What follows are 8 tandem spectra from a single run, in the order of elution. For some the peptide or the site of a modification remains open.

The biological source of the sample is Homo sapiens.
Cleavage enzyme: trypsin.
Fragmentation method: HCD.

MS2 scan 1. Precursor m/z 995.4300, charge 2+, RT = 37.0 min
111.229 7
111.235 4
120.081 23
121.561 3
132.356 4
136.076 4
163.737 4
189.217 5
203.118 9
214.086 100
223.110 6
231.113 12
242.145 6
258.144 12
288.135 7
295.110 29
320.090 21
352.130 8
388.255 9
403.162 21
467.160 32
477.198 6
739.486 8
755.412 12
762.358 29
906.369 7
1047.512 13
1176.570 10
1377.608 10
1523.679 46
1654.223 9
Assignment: FM[Oxidation]GDPSYEYEHTELQK 0.90
Molecular formula: C88H124N20O31S; Source protein: Radial spoke head protein 9 homolog (RSPH9, Q9H1X1); Species: Homo sapiens
Peaks accounted for: 120.081 is imm. F; 136.076 is imm. Y; 231.113 is b2-CH4SO; 258.144 is y2-NH3; 288.135 is b3-CH4SO; 295.110 is b2; 320.090 is M[Oxidation]GD internal; 352.130 is b3; 388.255 is y3; 403.162 is b4-CH4SO; 467.160 is b4; 477.198 is PSYE internal; 755.412 is y6; 762.358 is y12^2; 1047.512 is y8; 1176.570 is y9; 1523.679 is y12

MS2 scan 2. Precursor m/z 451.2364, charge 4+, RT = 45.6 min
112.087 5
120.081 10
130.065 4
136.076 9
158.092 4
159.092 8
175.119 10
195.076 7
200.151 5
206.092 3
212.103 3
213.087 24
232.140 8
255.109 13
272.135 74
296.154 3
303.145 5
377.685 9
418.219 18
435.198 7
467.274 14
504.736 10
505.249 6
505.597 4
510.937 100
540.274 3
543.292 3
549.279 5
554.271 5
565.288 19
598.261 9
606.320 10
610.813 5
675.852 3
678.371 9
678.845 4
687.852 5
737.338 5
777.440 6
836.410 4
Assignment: RDYRYDRVLFWGR 0.99
Molecular formula: C83H120N26O20; Source protein: Radial spoke head protein 9 homolog (RSPH9, Q9H1X1); Species: Homo sapiens
Peaks accounted for: 112.087 is imm. R-NH3; 120.081 is imm. F; 136.076 is imm. Y; 158.092 is y1-NH3; 159.092 is imm. W; 175.119 is y1; 232.140 is y2; 255.109 is b2-NH3; 272.135 is b2; 296.154 is b4^2; 377.685 is b5^2; 418.219 is y3; 435.198 is b3; 467.274 is y7^2; 504.736 is b7-NH3^2; 510.937 is y11^3; 549.279 is y12^3; 554.271 is b8-NH3^2; 565.288 is y4; 598.261 is DYRY internal; 606.320 is y9^2; 610.813 is b9-NH3^2; 675.852 is y10-NH3^2; 678.371 is y5; 737.338 is b5-NH3; 777.440 is y6

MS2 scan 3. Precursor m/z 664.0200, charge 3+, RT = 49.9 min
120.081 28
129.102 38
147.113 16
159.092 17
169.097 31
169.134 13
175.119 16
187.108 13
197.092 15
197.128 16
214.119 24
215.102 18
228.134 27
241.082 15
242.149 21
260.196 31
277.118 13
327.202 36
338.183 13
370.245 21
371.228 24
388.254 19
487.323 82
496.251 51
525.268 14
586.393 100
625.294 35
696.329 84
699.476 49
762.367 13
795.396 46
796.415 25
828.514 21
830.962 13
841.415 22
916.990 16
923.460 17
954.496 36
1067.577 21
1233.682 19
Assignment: VNEGEKVFEEEIVVQIK with an M+1 precursor 0.70; VN[Deamidated]EGEKVFEEEIVVQIK 0.20
A deamidated peptide is hard to tell from a heavier isotope of the unmodified one.
Source protein: Radial spoke head protein 9 homolog (RSPH9, Q9H1X1); Species: Homo sapiens
Peaks accounted for for the first candidate: 120.081 is imm. F; 129.102 is y1-H2O; 147.113 is y1; 197.092 is b2-NH3; 214.119 is b2; 260.196 is y2; 327.202 is VVQ internal; 370.245 is y3-H2O; 371.228 is y3-NH3; 388.254 is y3; 487.323 is y4; 586.393 is y5; 699.476 is y6; 828.514 is y7; 1233.682 is y10

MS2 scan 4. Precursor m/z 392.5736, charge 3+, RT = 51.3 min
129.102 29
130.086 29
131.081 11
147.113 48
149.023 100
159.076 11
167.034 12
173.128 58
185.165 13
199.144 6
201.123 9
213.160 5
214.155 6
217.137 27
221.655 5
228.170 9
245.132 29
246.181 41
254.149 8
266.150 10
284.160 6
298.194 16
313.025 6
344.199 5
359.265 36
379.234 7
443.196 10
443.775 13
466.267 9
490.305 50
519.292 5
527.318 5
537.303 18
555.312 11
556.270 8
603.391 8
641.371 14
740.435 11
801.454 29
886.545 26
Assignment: ASLLTSLMLVK 0.99
Molecular formula: C53H98N12O15S; Source protein: Radial spoke head protein 9 homolog (RSPH9, Q9H1X1); Species: Homo sapiens
Peaks accounted for: 129.102 is y1-H2O; 130.086 is y1-NH3; 131.081 is a2; 147.113 is y1; 159.076 is b2; 228.170 is y2-H2O; 246.181 is y2; 254.149 is b3-H2O; 344.199 is MLV internal; 359.265 is y3; 443.775 is y8-H2O^2; 490.305 is y4; 555.312 is b6-H2O; 603.391 is y5; 886.545 is y8-H2O

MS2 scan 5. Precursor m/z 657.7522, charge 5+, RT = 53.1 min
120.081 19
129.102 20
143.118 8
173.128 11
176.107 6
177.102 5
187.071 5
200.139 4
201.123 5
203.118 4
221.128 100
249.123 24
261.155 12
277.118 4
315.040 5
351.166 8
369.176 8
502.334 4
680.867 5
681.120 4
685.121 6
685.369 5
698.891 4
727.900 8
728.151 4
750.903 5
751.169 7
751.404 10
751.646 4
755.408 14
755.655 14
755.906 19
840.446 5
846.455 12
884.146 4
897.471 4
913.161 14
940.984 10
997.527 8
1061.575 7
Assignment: TFEGLSLSEAKKLSSYFHFREPVELKNK 0.90
Molecular formula: C151H234N38O44; Source protein: Radial spoke head protein 9 homolog (RSPH9, Q9H1X1); Species: Homo sapiens
Peaks accounted for: 120.081 is imm. F; 129.102 is y1-H2O; 173.128 is LS-CO internal; 187.071 is EG internal; 200.139 is AK internal; 201.123 is LS internal; 221.128 is a2; 249.123 is b2; 261.155 is y2; 277.118 is FE internal; 502.334 is y4; 698.891 is y11^2; 846.455 is y21^3; 884.146 is y22^3; 897.471 is y14^2; 913.161 is y23^3; 940.984 is y15^2; 997.527 is y16^2; 1061.575 is y17^2

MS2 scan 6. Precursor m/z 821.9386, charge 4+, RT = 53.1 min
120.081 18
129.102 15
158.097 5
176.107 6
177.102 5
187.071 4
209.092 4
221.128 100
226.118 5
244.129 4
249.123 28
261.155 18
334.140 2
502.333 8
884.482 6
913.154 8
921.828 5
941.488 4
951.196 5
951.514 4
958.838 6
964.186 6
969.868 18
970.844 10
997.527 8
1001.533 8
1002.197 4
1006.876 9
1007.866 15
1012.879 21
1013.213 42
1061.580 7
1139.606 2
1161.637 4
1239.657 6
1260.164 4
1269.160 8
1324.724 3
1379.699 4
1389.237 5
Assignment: TFEGLSLSEAKKLSSYFHFREPVELKNK 0.90
Molecular formula: C151H234N38O44; Source protein: Radial spoke head protein 9 homolog (RSPH9, Q9H1X1); Species: Homo sapiens
Peaks accounted for: 120.081 is imm. F; 129.102 is y1-H2O; 187.071 is EG internal; 221.128 is a2; 244.129 is y2-NH3; 249.123 is b2; 261.155 is y2; 334.140 is FEG internal; 502.333 is y4; 913.154 is y23^3; 969.868 is y25^3; 997.527 is y16^2; 1012.879 is y26^3; 1013.213 is y26^3 M+1; 1061.580 is y17^2; 1260.164 is y21-H2O^2; 1269.160 is y21^2

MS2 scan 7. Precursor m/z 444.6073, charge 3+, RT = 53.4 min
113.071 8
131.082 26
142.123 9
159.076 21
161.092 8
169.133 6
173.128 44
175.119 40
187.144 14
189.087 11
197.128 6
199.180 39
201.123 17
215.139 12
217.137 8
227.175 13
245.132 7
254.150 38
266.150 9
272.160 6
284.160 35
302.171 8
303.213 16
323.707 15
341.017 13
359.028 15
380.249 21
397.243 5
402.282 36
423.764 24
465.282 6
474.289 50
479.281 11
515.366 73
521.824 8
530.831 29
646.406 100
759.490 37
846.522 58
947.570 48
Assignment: ASLLTSLMLVKR 0.99
Molecular formula: C59H110N16O16S; Source protein: Radial spoke head protein 9 homolog (RSPH9, Q9H1X1); Species: Homo sapiens
Peaks accounted for: 131.082 is a2; 159.076 is b2; 161.092 is TS-CO internal; 173.128 is SL-CO internal; 175.119 is y1; 187.144 is LT-CO internal; 189.087 is TS internal; 197.128 is LT-H2O internal; 199.180 is LL-CO internal; 201.123 is SL internal; 215.139 is LT internal; 217.137 is LM-CO internal; 227.175 is LL internal; 245.132 is LM internal; 254.150 is b3-H2O; 272.160 is b3; 284.160 is LTS-H2O internal; 302.171 is LTS internal; 303.213 is y2; 323.707 is y5^2; 380.249 is y6^2; 402.282 is y3; 423.764 is y7^2; 465.282 is y8-H2O^2; 474.289 is y8^2; 515.366 is y4; 521.824 is y9-H2O^2; 530.831 is y9^2; 646.406 is y5; 759.490 is y6; 846.522 is y7; 947.570 is y8

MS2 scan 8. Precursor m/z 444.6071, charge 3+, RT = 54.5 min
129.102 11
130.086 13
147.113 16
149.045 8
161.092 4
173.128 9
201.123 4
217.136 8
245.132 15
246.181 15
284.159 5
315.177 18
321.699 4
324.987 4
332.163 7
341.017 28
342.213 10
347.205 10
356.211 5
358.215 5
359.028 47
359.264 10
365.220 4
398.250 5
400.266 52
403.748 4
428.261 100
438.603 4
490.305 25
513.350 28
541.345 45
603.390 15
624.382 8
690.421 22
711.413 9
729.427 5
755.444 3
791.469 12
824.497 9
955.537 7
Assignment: RASLLTSLMLVK 0.99
Molecular formula: C59H110N16O16S; Source protein: Radial spoke head protein 9 homolog (RSPH9, Q9H1X1); Species: Homo sapiens
Peaks accounted for: 129.102 is y1-H2O; 130.086 is y1-NH3; 147.113 is y1; 173.128 is SL-CO internal; 201.123 is SL internal; 217.136 is LM-CO internal; 245.132 is LM internal; 246.181 is y2; 315.177 is b3; 321.699 is b6^2; 332.163 is SLM internal; 356.211 is b7-H2O^2; 358.215 is LML internal; 359.264 is y3; 400.266 is a4; 428.261 is b4; 438.603 is prec-H2O^3; 490.305 is y4; 513.350 is a5; 541.345 is b5; 603.390 is y5; 624.382 is b6-H2O; 690.421 is y6; 711.413 is b7-H2O; 729.427 is b7; 791.469 is y7; 824.497 is b8-H2O; 955.537 is b9-H2O